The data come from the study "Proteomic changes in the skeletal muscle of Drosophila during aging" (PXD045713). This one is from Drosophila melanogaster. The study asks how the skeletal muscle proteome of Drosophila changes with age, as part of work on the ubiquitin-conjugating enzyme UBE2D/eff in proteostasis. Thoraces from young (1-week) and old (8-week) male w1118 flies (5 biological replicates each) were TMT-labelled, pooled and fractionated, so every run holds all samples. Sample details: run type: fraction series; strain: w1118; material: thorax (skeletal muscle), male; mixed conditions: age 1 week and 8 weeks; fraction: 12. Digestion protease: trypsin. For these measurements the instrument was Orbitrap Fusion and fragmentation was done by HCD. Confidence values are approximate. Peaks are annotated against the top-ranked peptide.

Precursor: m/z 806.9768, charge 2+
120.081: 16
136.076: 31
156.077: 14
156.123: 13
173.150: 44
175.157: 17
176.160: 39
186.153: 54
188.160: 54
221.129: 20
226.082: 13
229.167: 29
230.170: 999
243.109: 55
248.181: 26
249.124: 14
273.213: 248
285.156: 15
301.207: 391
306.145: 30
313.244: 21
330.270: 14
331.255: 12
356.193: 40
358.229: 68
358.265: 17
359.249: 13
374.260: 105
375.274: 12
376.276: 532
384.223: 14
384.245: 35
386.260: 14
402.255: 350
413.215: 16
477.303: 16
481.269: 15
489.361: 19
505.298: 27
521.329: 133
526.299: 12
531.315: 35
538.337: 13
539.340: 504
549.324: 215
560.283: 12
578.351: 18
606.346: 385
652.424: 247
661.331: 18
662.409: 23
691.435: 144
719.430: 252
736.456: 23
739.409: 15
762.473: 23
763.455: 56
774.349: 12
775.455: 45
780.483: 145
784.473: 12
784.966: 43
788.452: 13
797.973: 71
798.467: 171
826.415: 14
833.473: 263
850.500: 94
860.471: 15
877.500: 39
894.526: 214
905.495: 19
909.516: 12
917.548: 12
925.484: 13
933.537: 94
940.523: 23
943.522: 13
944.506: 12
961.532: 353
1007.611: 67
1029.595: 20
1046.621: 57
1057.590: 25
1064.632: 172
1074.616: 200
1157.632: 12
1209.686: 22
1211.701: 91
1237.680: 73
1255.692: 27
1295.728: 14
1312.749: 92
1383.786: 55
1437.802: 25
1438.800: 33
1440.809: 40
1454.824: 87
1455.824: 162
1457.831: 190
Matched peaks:
imm(F) 120.081
imm(Y) 136.076
internal TF-CO 221.129
cleaved tag 230.170
internal NQ 243.109
internal TF 249.124
a1 273.213
internal GLN 285.156
b1 301.207
internal TFG 306.145
internal LNQ 356.193
y1-H2O 358.265
y1-NH3 359.249
a2 374.260
y1 376.276
b2-H2O 384.245
b2 402.255
internal GLNQ 413.215
a3 521.329
b3-H2O 531.315
y2 539.340
b3 549.324
a4 578.351
b4 606.346
y3 652.424
a5 691.435
b5 719.430
y4-H2O 762.473
y4-NH3 763.455
y4 780.483
precursor-H2O++ 797.973
precursor-NH3++ 798.467
b6 833.473
y5-NH3 877.500
y5 894.526
a7 933.537
b7-H2O 943.522
b7-NH3 944.506
b7 961.532
y6 1007.611
a8 1046.621
b8-NH3 1057.590
y7 1064.632
b8 1074.616
a9 1209.686
y8 1211.701
b9 1237.680
y9-NH3 1295.728
y9 1312.749
Likeliest peptide: (+229.16)-ATFGLNQLYK(+229.16) 99%
Modified residues: a TMT 6/10/11-plex tag on the N-terminus and a TMT 6/10/11-plex tag on K10 | Molecular formula: C70[13C]8H123N15[15N]2O19 | Calculated monoisotopic mass: 1611.9390 Da | Precursor error: +0.0 ppm | Intensity explained: 81% | From protein: Thioredoxin-related transmembrane protein 2 homolog (CG11007, Q7JW12) | Species: Drosophila melanogaster | Measured neutral mass: 1611.939 Da | Residues the ladder does not order: none